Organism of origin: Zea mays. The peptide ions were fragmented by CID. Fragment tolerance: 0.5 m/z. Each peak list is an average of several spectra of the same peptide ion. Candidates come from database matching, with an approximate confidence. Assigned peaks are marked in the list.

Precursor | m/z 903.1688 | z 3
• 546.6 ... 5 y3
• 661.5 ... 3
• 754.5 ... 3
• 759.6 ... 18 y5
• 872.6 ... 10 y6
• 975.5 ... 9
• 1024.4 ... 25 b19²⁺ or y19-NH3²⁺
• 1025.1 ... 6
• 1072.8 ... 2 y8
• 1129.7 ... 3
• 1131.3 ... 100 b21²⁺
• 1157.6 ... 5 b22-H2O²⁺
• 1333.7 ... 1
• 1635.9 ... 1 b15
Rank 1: [TMT6plex]-VDTVDTTGAGDAFVGSLLVNVAK[TMT6plex]
Posterior probability: 60%